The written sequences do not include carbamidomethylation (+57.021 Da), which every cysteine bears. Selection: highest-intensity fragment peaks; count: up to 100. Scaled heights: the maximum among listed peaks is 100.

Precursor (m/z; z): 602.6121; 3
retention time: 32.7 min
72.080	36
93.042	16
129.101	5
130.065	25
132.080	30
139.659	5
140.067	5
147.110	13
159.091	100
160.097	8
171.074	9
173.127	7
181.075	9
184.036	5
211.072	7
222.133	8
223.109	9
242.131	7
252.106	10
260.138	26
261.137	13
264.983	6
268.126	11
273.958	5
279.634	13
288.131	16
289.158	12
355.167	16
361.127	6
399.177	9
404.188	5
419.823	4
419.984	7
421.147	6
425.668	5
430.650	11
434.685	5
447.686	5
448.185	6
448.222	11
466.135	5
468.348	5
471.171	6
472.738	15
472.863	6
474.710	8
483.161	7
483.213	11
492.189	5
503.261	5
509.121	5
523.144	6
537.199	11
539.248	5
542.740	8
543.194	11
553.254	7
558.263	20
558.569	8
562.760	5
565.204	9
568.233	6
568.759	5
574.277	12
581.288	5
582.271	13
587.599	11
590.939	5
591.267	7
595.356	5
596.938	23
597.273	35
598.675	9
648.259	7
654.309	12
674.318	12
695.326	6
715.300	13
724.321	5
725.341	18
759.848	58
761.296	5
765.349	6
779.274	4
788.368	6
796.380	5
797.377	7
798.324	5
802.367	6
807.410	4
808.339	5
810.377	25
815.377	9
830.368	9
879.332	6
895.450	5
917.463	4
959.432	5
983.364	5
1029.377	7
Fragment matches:
mz,ion
147.110,y_1+ +K
553.254,y_5+
654.309,y_6+ +T
725.341,y_7+ +A
796.380,y_8+ +A
895.450,y_9+ +V
448.222,y_9++
674.318,y_14++
759.848,y_16++ +GN
810.377,y_17++ +T
288.131,b_2+ +WT
399.177,b_8++
830.368,b_17++
129.101,y_1-H2O+
268.126,y_5-H2O++
447.686,b_9-NH3++
260.138,a_2+
596.938,prec-NH3+++
72.080,imm. V
159.091,imm. W
597.273,prec-NH3+++ M+1
Best match: WTGNGGSHNVAATDGSFK
Conf.: 99%
Precursor mass error: +0.9 ppm
Share of listed intensity explained: 41%
Backbone bonds with an ion: 10 of 17
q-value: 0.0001
Protein: Halocyanin (hcp5, I3R6L9)

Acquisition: Sample from Haloferax mediterranei ATCC 33500. The study characterises the membrane proteome of the haloarchaeon Haloferax mediterranei grown anaerobically with nitrate (denitrifying conditions). Membranes were solubilised with Triton X-100 into micelles, which were enriched for denitrification enzymes by two anion-exchange chromatography steps, and the crude extract and eluates were analysed by LC-MS/MS. The sample: strain: R-4 (ATCC 33500); material: membrane fraction (detergent micelles); genotype: wild type; treatment: anaerobic with 50 mM nitrate (denitrifying); time: 6 days anaerobic incubation; medium: 20% salt water with 0.5% yeast extract; extract: Triton X-100 solubilised membrane proteins; method: reversed-phase peptide LC, positive ESI QTOF, Auto MS/MS. The peptides come from proteins digested with trypsin. Method used for fragmentation: CID.